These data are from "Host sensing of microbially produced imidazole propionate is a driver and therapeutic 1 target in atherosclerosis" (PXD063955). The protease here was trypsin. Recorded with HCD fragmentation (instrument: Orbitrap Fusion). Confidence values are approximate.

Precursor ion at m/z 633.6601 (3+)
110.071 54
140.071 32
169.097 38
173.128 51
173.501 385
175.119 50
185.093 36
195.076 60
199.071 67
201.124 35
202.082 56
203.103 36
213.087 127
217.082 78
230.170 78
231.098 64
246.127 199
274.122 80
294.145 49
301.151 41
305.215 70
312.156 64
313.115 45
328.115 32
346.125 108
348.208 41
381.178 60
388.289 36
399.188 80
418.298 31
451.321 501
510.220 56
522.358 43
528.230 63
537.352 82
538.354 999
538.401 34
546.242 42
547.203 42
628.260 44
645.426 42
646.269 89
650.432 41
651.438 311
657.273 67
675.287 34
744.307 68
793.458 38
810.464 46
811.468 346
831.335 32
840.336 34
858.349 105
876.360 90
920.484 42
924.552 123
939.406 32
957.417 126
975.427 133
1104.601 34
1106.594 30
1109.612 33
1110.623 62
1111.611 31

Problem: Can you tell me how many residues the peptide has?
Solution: It has 14 residues.

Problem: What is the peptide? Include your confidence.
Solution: ETVSEESNVLC[Carbamidomethyl]LSK[TMTpro] (confidence 0.99)

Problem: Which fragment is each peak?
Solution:
* 173.128 = TV-CO internal
* 199.071 = SE-H2O internal
* 201.124 = TV internal
* 202.082 = SN internal
* 203.103 = a(2)
* 213.087 = b(2)-H2O
* 217.082 = SE internal
* 231.098 = b(2)
* 246.127 = LC[Carbamidomethyl]-CO internal
* 274.122 = LC[Carbamidomethyl] internal
* 301.151 = SNV internal
* 305.215 = intact tag
* 312.156 = b(3)-H2O
* 328.115 = SEE-H2O internal
* 346.125 = SEE internal
* 399.188 = b(4)-H2O
* 451.321 = y(1)
* 528.230 = b(5)-H2O
* 538.354 = y(2)
* 546.242 = b(5)
* 651.438 = y(3)
* 657.273 = b(6)-H2O
* 675.287 = b(6)
* 744.307 = b(7)-H2O
* 793.458 = y(4)-H2O
* 811.468 = y(4)
* 858.349 = b(8)-H2O
* 876.360 = b(8)
* 924.552 = y(5)
* 957.417 = b(9)-H2O
* 975.427 = b(9)

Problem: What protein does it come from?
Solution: Elongation factor 2 (Eef2, P58252), residues 581 to 594.